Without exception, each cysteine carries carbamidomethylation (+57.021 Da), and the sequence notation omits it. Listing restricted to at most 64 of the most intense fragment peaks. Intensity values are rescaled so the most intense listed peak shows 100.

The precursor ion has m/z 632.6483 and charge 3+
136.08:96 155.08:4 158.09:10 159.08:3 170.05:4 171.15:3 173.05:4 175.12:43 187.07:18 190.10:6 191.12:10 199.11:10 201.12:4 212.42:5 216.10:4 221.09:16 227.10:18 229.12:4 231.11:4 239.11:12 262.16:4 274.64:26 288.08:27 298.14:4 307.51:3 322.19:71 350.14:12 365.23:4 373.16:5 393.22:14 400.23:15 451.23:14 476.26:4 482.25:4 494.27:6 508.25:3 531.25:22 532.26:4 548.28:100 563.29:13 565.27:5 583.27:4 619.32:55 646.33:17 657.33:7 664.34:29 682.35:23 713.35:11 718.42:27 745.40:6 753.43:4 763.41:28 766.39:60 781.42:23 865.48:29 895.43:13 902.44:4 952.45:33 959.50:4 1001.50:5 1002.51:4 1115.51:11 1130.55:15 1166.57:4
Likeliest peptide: VGVHTSTVYGEFAPEFR - high
Formula: C87H126N22O26
Calculated monoisotopic mass: 1894.9214 Da
Mass error: +0.9 ppm
Backbone bonds with an ion: 12 of 16
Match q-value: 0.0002
Protein match: Oxygen-dependent coproporphyrinogen-III oxidase (hemF, A0A1I7MYA0)
Location: 82-98
Observed mass: 1894.923 Da
Identified fragments: 175.12 = y1+, 322.19 = y2+, 451.23 = y3+, 548.28 = y4+, 274.64 = y4++, 619.32 = y5+, 766.39 = y6+, 895.43 = y7+, 952.45 = y8+, 1115.51 = y9+, 393.22 = b4+, 494.27 = b5+, 682.35 = b7+, 781.42 = b8+, 1001.50 = b10+, 1130.55 = b11+, 158.09 = y1-NH3+, 531.25 = y4-NH3+, 476.26 = b5-H2O+, 563.29 = b6-H2O+, 664.34 = b7-H2O+, 763.41 = b8-H2O+, 365.23 = a4+, 753.43 = a8+, 159.08 = int(GE-CO), 187.07 = int(GE), 199.11 = int(PE-CO), 201.12 = int(TV), 221.09 = int(YG), 227.10 = int(PE), 239.11 = int(HT), 298.14 = int(APE), 350.14 = int(YGE), 136.08 = imm. Y

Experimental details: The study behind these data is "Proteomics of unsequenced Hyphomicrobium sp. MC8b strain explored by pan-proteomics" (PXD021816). Sample organism: Hyphomicrobium sp. MC8b. Cell pellets lysed in LDS buffer with bead beating; short SDS-PAGE, single gel band in-gel trypsin digestion; nanoLC C18 90-min gradient on Q Exactive HF, Top20 data-dependent HCD, label-free quantification. Conditions of this sample: strain: MC8b; material: cells; medium: mineral minimal medium; time: exponential phase; genome: PRJEB40967. The enzyme used for digestion was trypsin. Run on Q Exactive HF.